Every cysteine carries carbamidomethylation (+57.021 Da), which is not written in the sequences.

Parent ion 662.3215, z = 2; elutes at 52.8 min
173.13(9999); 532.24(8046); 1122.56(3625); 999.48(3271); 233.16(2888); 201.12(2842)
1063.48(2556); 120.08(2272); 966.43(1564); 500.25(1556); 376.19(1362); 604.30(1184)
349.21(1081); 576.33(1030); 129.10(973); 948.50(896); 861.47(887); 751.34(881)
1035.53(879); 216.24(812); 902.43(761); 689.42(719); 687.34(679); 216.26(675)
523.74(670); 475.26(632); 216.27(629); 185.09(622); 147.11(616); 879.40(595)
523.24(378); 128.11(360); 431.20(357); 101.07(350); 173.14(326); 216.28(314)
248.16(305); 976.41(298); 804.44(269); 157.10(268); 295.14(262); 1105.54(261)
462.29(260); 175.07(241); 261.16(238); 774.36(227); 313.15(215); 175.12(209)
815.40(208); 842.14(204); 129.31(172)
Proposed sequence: FLPSQM[+15.9949]EVSNR (confidence 0.99)
Modifications: oxidation on M6; Molecular formula: C56H90N16O19S; Calculated monoisotopic mass: 1322.6289 Da; Error: -0.3 ppm; Bond coverage: 8 of 10; Source protein: Methyl-accepting chemotaxis sensory transducer (NAMH_0226, B9L7P2); Residues: 271-281; Precursor neutral mass: 1322.628 Da; Stretches of unproven order: F1-L2, S9-N10
Matched peaks:
ion	m/z
y9++	532.24
y9-CH4SO	999.48
a2	233.16
y9	1063.48
immonium F	120.08
y8	966.43
y9-CH4SO++	500.25
y3	376.19
y5	604.30
y6	751.34
y8-CH4SO	902.43
y6-CH4SO	687.34
y4	475.26
y7	879.40
y9-H2O++	523.24
y7-H2O++	431.20
immonium Q	101.07
internal PSQ-H2O	295.14
b2	261.16
internal PSQ	313.15
y1	175.12
y7-CH4SO	815.40

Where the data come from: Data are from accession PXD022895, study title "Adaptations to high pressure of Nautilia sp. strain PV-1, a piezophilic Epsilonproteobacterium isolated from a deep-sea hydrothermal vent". Sampled organism(s): Nautilia sp. PV-1. Experimental condition: strain: PV-1; material: cells; genome: NZ_CP026530. The peptides come from proteins digested with trypsin. Measured on Q Exactive HF.